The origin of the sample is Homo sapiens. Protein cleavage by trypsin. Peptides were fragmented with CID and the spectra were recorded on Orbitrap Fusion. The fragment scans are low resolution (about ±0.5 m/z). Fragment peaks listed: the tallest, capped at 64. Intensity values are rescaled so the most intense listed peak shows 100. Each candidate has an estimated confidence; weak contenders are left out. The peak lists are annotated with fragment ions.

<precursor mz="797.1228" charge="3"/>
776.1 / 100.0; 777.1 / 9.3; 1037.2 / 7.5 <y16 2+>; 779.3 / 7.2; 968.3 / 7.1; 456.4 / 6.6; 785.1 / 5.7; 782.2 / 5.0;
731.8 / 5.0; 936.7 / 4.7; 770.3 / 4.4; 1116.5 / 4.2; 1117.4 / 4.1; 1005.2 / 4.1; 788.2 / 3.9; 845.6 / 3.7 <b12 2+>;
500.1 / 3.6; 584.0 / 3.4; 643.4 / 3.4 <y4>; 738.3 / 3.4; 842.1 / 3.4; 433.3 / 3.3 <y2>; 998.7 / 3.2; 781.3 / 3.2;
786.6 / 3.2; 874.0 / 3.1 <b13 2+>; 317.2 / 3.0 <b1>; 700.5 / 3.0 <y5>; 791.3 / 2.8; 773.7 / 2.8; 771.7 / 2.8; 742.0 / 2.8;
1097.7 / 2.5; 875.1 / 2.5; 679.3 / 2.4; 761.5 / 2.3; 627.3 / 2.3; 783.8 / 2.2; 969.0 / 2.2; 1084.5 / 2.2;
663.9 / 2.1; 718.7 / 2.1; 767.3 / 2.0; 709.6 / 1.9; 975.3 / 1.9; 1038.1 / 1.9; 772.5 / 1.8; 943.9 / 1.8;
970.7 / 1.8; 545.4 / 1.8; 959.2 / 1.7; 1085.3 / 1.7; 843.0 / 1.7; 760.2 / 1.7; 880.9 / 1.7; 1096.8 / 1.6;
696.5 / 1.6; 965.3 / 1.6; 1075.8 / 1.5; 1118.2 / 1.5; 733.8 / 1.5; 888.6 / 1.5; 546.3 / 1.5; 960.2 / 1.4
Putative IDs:
  [+229.1629]-SPQVK[+229.1629]PASTM[+15.9949]GMGPLGK[+229.1629] (confidence 0.55)
  [+229.1629]-SPQVK[+229.1629]PASTMGM[+15.9949]GPLGK[+229.1629] (confidence 0.35)
Localization is not certain.
Protein: Treacle protein (TCOF1, Q13428)